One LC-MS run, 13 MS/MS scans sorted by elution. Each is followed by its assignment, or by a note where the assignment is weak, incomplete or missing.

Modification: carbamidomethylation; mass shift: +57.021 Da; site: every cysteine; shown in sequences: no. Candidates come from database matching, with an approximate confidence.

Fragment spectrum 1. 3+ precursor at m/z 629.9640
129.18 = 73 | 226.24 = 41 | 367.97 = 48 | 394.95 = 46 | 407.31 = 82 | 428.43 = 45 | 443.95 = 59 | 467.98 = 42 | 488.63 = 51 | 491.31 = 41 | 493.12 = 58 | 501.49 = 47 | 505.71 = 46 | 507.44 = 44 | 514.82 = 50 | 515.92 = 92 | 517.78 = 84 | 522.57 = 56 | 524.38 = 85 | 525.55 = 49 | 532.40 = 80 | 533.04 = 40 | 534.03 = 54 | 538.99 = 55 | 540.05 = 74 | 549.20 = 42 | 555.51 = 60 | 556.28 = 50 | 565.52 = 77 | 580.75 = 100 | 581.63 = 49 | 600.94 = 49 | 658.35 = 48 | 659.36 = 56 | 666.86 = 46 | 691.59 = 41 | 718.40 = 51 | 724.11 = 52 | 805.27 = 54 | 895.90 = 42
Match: KPSNPPS[Phospho]SGNLASHEASK [very low, 20%] or KPSNPPSS[Phospho]GNLASHEASK [very low, 20%] or KPSNPPSSGNLASHEAS[Phospho]K [very low, 15%] or KPSNPPSSGNLAS[Phospho]HEASK [very low, 15%]
Fragment matches for the first candidate: 226.24 = b(2), 394.95 = b(7)^2, 507.44 = y(10)^2, 580.75 = b(11)^2, 658.35 = y(6), 659.36 = b(13)^2

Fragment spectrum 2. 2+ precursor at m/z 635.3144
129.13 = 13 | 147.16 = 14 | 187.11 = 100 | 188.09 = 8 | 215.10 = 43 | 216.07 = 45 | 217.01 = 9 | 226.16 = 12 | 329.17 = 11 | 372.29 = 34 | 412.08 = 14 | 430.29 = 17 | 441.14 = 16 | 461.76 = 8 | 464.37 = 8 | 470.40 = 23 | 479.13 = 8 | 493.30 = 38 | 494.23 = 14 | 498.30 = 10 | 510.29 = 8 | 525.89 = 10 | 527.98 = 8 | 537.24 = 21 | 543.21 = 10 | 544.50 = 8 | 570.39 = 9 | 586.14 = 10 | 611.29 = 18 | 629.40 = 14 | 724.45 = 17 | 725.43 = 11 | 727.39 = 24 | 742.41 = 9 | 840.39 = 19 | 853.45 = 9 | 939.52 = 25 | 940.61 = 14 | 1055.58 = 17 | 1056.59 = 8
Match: DVSQITSS[Phospho]PKK [fairly high, 90%] or DVSQITS[Phospho]SPKK [very low, 5%]
Fragment matches for the first candidate: 129.13 = y(1)-H2O, 147.16 = y(1), 187.11 = a(2), 215.10 = b(2), 372.29 = y(3), 430.29 = b(4), 479.13 = y(9)-H3PO4^2, 543.21 = b(5), 629.40 = y(6)-H3PO4, 727.39 = y(6), 742.41 = y(7)-H3PO4, 840.39 = y(7), 1055.58 = y(9)

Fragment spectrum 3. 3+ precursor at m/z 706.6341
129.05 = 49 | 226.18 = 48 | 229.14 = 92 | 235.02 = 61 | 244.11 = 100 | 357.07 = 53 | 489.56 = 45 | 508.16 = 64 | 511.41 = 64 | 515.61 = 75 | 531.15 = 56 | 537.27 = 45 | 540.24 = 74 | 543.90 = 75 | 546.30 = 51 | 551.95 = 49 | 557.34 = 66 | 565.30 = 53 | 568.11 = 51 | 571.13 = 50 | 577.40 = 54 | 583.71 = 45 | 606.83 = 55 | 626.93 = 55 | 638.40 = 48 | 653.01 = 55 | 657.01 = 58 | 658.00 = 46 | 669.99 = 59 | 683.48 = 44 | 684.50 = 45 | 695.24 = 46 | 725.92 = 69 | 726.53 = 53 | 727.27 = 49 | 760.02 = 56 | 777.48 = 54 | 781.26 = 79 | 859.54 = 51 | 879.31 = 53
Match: LDSSS[Phospho]PNSHPHPSGLNS[Phospho]PK [low, 50%] or LDSSSPNS[Phospho]HPHPSGLNS[Phospho]PK [very low, 20%] or LDSS[Phospho]SPNSHPHPSGLNS[Phospho]PK [very low, 15%] or LDS[Phospho]SSPNSHPHPSGLNS[Phospho]PK [very low, 10%]
Fragment matches for the first candidate: 129.05 = y(1)-H2O, 229.14 = b(2), 244.11 = y(2), 551.95 = b(10)^2, 557.34 = y(10)^2, 638.40 = y(5), 695.24 = y(6), 726.53 = y(13)^2, 781.26 = b(7), 879.31 = y(8)

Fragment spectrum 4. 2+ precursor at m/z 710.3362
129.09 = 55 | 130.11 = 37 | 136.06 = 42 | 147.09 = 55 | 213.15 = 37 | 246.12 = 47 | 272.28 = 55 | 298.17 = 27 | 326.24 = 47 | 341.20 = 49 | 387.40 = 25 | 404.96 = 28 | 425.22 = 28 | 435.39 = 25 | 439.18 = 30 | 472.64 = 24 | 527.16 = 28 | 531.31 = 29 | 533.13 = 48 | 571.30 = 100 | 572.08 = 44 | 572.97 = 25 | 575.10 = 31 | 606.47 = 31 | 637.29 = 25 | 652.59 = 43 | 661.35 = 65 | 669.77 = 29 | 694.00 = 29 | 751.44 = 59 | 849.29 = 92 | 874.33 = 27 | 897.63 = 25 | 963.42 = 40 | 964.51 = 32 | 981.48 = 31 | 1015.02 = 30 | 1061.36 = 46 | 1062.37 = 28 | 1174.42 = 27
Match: DRS[Phospho]PTPDPDIVK [high, 99%]
Fragment matches: 129.09 = y(1)-H2O, 147.09 = y(1), 246.12 = y(2), 341.20 = b(3)-H3PO4 or y(3)-H2O, 439.18 = b(3), 531.31 = b(9)^2, 571.30 = y(5), 637.29 = b(5), 661.35 = precursor-H3PO4^2, 849.29 = b(7), 963.42 = b(9)-H3PO4, 981.48 = y(9), 1061.36 = b(9), 1062.37 = b(9) 13C, 1174.42 = b(10)

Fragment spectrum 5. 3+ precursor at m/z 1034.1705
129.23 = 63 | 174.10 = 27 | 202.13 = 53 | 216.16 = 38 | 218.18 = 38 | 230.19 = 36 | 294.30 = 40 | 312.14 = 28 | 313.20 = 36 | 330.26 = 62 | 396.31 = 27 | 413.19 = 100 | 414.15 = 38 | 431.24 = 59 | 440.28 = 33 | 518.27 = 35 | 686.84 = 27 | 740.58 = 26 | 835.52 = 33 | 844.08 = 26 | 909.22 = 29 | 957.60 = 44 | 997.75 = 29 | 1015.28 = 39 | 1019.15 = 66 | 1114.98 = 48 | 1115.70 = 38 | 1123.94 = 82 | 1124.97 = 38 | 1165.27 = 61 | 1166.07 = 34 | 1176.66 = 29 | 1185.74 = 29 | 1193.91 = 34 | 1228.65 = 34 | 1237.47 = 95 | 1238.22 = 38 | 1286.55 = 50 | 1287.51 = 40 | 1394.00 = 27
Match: NSQTVSGTPITQTESKKEENET[Phospho]ISNVAK [low, 60%] or NSQTVSGT[Phospho]PITQTESKKEENETISNVAK [very low, 10%] or NSQTVSGTPITQTES[Phospho]KKEENETISNVAK [very low, 5%] or NSQTVSGTPITQTESKKEENETIS[Phospho]NVAK [very low, 5%]
Fragment matches for the first candidate: 129.23 = y(1)-H2O, 174.10 = a(2), 202.13 = b(2), 216.16 = y(4)^2 or b(4)^2, 218.18 = y(2), 312.14 = b(3)-H2O, 330.26 = b(3), 413.19 = b(4)-H2O or y(4)-H2O, 431.24 = b(4) or y(4), 518.27 = y(5), 1114.98 = y(19)^2, 1165.27 = y(21)-H3PO4^2

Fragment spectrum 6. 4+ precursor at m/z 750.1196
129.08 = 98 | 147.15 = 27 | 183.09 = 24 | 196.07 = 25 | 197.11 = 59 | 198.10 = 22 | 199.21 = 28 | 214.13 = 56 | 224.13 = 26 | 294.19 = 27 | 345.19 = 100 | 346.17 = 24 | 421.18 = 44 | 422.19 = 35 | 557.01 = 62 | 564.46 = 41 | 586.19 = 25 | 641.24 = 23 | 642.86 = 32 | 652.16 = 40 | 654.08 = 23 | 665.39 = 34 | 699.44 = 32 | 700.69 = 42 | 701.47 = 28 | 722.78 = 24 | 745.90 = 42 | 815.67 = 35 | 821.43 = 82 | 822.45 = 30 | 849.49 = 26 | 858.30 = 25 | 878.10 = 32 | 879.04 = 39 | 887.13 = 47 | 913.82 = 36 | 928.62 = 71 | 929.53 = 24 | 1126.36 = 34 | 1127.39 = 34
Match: QINT[Phospho]PLQEHVREDDDAKNDLQLPTK [fairly high, 90%]
Fragment matches: 129.08 = y(1)-H2O, 147.15 = y(1), 214.13 = a(2), 224.13 = b(2)-H2O, 345.19 = y(3), 564.46 = y(10)^2, 586.19 = y(5) or b(14)^3, 665.39 = y(17)^3, 699.44 = y(6), 745.90 = precursor-H2O^4, 858.30 = b(7)-NH3, 887.13 = b(15)-H3PO4^2, 928.62 = y(8), 929.53 = y(8) 13C, 1126.36 = y(19)^2

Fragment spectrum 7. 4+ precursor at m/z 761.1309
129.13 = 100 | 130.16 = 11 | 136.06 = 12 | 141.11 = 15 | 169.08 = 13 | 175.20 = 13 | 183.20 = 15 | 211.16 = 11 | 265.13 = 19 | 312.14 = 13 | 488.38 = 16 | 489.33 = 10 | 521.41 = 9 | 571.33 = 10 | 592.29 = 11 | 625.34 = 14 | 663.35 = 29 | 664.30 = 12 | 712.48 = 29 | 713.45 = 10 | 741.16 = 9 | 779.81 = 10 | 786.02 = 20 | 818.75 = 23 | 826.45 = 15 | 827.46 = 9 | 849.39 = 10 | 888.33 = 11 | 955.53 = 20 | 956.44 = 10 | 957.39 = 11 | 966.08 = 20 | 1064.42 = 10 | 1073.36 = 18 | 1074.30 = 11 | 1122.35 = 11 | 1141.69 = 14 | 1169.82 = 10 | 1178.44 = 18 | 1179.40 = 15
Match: EYKPAPLTLAETHS[Phospho]PNASVENSHTIVR [medium, 70%] or EYKPAPLTLAET[Phospho]HSPNASVENSHTIVR [very low, 10%] or EYKPAPLTLAETHSPNAS[Phospho]VENSHTIVR [very low, 10%]
Fragment matches for the first candidate: 136.06 = imm. Y, 175.20 = y(1), 211.16 = b(3)^2, 265.13 = a(2), 488.38 = y(4), 571.33 = b(5)-H2O or y(10)^2, 625.34 = y(5), 712.48 = y(6), 713.45 = y(6) 13C, 818.75 = y(22)^3, 826.45 = y(7), 827.46 = y(7) 13C, 955.53 = y(8), 956.44 = y(8) 13C, 1073.36 = y(20)-H3PO4^2, 1122.35 = y(20)^2, 1141.69 = y(10), 1169.82 = y(21)-H2O^2, 1178.44 = y(22)-H3PO4^2 or y(21)^2

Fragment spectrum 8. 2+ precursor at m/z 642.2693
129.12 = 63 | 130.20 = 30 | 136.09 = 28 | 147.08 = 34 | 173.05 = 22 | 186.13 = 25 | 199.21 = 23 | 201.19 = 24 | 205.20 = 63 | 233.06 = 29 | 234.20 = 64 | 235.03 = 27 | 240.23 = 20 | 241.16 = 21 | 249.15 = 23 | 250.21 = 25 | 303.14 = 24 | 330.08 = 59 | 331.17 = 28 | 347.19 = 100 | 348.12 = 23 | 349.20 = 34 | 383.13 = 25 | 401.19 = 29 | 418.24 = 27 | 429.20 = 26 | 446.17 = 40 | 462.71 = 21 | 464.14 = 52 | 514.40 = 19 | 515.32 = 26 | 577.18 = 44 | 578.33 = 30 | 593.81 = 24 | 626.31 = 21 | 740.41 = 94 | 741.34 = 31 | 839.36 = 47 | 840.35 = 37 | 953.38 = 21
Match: S[Phospho]YNVYIDDSK [high, 99%]
Fragment matches: 129.12 = y(1)-H2O, 136.09 = imm. Y, 147.08 = y(1), 233.06 = b(2)-H3PO4, 234.20 = y(2), 303.14 = a(2), 347.19 = b(3)-H3PO4, 349.20 = y(3), 446.17 = b(4)-H3PO4, 464.14 = y(4), 577.18 = y(5), 740.41 = y(6), 741.34 = y(6) 13C, 839.36 = y(7), 953.38 = y(8)

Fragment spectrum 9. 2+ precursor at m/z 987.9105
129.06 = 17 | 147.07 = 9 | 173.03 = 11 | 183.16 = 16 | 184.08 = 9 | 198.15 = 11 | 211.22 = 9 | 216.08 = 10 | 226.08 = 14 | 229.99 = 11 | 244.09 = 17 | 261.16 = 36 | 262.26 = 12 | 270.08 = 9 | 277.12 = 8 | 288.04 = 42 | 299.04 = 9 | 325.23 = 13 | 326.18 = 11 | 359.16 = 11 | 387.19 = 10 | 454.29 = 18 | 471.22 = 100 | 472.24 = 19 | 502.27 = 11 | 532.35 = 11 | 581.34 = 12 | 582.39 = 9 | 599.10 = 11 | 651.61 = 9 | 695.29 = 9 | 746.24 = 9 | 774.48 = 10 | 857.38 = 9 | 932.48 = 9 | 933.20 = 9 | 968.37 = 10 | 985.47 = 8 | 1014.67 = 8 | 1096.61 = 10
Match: DGDVDNFEES[Phospho]STQPINK [low, 50%] or DGDVDNFEESS[Phospho]TQPINK [low, 40%] or DGDVDNFEESST[Phospho]QPINK [very low, 10%]
Fragment matches for the first candidate: 129.06 = y(1)-H2O, 147.07 = y(1), 173.03 = b(2), 244.09 = y(2)-NH3, 261.16 = y(2), 270.08 = b(3)-H2O, 288.04 = b(3), 359.16 = a(4), 387.19 = b(4), 454.29 = y(4)-NH3, 471.22 = y(4), 472.24 = y(4) 13C, 502.27 = b(5), 581.34 = y(5)-H2O, 599.10 = b(6)-NH3 or y(5), 746.24 = b(7)-NH3, 985.47 = y(9)-H3PO4

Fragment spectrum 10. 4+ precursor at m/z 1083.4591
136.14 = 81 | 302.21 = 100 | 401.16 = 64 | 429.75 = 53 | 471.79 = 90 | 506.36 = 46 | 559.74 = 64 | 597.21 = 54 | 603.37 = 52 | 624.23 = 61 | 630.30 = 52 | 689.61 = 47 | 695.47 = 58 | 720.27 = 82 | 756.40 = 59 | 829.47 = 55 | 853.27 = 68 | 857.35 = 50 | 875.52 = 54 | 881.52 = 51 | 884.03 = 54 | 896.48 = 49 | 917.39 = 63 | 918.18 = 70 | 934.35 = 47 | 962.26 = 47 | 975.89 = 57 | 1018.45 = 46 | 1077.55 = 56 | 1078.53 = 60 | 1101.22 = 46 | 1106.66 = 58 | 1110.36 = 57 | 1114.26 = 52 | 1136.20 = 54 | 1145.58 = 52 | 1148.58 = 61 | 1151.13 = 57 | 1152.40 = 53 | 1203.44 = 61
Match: RNGAFQNSSNLSY[Phospho]NNTGISDDENDEEDIYMHDVNSASK [very low, 25%] or RNGAFQNSSNLSYNNTGIS[Phospho]DDENDEEDIYMHDVNSASK [very low, 10%] or RNGAFQNSSNLS[Phospho]YNNTGISDDENDEEDIYMHDVNSASK [very low, 5%] or RNGAFQNSSNLSYNNTGISDDENDEEDIY[Phospho]MHDVNSASK [very low, 5%]
Fragment matches for the first candidate: 136.14 = imm. Y, 506.36 = y(5), 720.27 = y(7), 857.35 = y(8), 875.52 = b(8), 962.26 = b(9)

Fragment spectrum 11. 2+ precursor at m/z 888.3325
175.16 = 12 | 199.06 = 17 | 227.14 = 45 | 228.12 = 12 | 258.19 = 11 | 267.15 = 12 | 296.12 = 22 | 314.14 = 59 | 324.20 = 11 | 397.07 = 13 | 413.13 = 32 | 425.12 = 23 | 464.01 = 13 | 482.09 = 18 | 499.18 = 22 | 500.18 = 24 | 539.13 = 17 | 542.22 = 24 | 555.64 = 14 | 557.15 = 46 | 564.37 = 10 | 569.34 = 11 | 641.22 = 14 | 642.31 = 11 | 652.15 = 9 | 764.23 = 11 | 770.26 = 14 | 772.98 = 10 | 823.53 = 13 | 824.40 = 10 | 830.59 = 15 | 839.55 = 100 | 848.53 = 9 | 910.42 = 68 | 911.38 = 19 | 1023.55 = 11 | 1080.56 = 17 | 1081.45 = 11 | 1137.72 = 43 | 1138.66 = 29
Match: [Acetyl]-S[Phospho]DSEGGLAS[Phospho]EVEHEK [low, 60%] or [Acetyl]-SDS[Phospho]EGGLAS[Phospho]EVEHEK [low, 40%]
Fragment matches for the first candidate: 227.14 = b(2)-H3PO4, 314.14 = b(3)-H3PO4, 413.13 = y(3), 500.18 = b(5)-H3PO4, 542.22 = y(4), 557.15 = b(6)-H3PO4, 569.34 = y(11)-H3PO4^2, 641.22 = y(5), 770.26 = y(6), 839.55 = precursor-H3PO4^2, 910.42 = y(8)-H3PO4, 911.38 = y(8)-H3PO4 13C, 1023.55 = y(9)-H3PO4, 1080.56 = y(10)-H3PO4, 1081.45 = y(10)-H3PO4 13C

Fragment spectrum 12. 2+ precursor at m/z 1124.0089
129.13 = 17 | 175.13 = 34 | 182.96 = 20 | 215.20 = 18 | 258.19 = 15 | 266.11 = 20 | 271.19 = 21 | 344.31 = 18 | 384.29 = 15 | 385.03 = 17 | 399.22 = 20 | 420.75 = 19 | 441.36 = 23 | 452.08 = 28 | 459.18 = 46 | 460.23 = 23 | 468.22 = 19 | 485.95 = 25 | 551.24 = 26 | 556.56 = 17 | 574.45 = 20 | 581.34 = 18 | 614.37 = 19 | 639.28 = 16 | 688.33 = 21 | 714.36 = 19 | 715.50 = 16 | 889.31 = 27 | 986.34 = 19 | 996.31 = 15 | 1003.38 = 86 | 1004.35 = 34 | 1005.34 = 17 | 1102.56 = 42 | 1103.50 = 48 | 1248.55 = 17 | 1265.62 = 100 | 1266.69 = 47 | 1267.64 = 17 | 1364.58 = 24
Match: SDLTS[Phospho]LGEVYVNSNNDQGVR [low, 50%] or SDLT[Phospho]SLGEVYVNSNNDQGVR [very low, 30%] or S[Phospho]DLTSLGEVYVNSNNDQGVR [very low, 15%]
Fragment matches for the first candidate: 175.13 = y(1) or a(2), 399.22 = b(4)-H2O, 441.36 = y(4)-H2O, 459.18 = y(4), 574.45 = y(5), 688.33 = y(6), 889.31 = y(8), 986.34 = y(9)-NH3, 1003.38 = y(9), 1004.35 = y(9) 13C, 1102.56 = y(10), 1248.55 = y(11)-NH3, 1265.62 = y(11), 1266.69 = y(11) 13C, 1364.58 = y(12)

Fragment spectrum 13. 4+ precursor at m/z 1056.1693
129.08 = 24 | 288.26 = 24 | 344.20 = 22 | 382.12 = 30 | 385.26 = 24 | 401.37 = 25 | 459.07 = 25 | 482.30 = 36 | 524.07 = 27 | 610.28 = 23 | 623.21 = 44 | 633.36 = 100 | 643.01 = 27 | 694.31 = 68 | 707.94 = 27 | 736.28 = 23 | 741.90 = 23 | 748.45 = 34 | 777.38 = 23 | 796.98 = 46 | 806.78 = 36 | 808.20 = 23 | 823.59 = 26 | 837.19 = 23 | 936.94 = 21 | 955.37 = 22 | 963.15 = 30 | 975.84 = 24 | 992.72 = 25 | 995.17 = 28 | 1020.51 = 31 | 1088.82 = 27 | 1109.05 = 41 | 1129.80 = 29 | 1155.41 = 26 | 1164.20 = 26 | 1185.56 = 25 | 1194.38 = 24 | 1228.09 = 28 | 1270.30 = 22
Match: DHEAAVAS[Phospho]VTAADNDDPMDIDDTDADT[Phospho]DAENLDPSSQSK [very low, 30%] or DHEAAVAS[Phospho]VTAADNDDPMDIDDT[Phospho]DADTDAENLDPSSQSK [very low, 15%] or DHEAAVAS[Phospho]VT[Phospho]AADNDDPMDIDDTDADTDAENLDPSSQSK [very low, 15%] or DHEAAVASVT[Phospho]AADNDDPMDIDDTDADT[Phospho]DAENLDPSSQSK [very low, 15%]
Fragment matches for the first candidate: 129.08 = y(1)-H2O, 344.20 = y(3)-H2O, 382.12 = b(3), 482.30 = b(10)-H3PO4^2, 524.07 = b(5), 623.21 = b(6), 633.36 = y(6), 694.31 = b(7), 736.28 = y(13)^2, 748.45 = y(7), 995.17 = y(18)^2 or b(19)-NH3^2, 1109.05 = y(20)^2, 1185.56 = b(12)-H2O

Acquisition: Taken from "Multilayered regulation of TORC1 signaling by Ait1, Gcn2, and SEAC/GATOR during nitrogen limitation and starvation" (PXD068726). This one is from Saccharomyces cerevisiae. Proteins reduced/alkylated (TCEP, iodoacetamide), digested with LysC then trypsin, C18 desalted, phosphopeptides enriched with Ti(IV)-IMAC (flow-through kept for total protein); label-free LC-MS/MS on Orbitrap Fusion Lumos. The protease used was trypsin. Mass spectrometer: Orbitrap Fusion Lumos. Fragment masses are of low resolution, good to about 0.5 m/z.